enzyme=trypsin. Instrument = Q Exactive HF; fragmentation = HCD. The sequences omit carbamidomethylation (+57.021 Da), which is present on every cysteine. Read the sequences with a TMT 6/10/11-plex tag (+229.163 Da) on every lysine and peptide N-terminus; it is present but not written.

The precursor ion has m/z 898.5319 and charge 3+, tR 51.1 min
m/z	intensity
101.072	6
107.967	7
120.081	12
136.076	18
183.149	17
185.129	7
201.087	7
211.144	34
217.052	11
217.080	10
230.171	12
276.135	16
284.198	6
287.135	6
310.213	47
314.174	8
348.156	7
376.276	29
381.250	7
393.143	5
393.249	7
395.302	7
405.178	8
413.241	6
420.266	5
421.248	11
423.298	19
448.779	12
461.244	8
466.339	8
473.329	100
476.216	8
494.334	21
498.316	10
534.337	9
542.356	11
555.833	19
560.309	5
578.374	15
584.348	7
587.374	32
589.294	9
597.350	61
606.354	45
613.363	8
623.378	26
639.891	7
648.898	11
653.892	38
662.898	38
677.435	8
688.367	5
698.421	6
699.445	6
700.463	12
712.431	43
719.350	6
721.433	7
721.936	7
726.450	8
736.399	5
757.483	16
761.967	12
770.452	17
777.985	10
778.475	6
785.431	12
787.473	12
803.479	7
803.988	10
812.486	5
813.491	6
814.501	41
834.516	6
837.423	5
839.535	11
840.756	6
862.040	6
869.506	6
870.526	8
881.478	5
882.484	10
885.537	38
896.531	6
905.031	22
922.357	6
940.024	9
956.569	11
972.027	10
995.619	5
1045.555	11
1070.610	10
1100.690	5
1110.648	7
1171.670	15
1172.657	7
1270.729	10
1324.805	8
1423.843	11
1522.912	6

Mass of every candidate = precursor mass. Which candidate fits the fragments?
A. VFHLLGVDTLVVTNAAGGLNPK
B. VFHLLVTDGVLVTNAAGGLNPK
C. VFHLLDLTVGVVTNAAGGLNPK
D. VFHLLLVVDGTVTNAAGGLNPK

The answer is VFHLLGVDTLVVTNAAGGLNPK, option A.

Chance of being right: 99%
Peak labels: 376.276 y1, 473.329 y2, 587.374 y3, 700.463 y4, 757.483 y5, 814.501 y6, 885.537 y7, 956.569 y8, 1070.610 y9, 1171.670 y10, 1270.729 y11, 613.363 b3, 726.450 b4, 839.535 b5, 420.266 b5^2, 448.779 b6^2, 995.619 b7, 498.316 b7^2, 1110.648 b8, 555.833 b8^2, 606.354 b9^2, 1324.805 b10, 662.898 b10^2, 1423.843 b11, 712.431 b11^2, 1522.912 b12, 761.967 b12^2, 812.486 b13^2, 869.506 b14^2, 905.031 b15^2, 597.350 b9-H2O^2, 653.892 b10-H2O^2, 803.479 b13-H2O^2, 896.531 b15-NH3^2, 217.080 int. DT, 284.198 int. LLG, 287.135 int. TNA, 120.081 immonium F, 230.171 tag ion, 803.988 b13-H2O^2 13C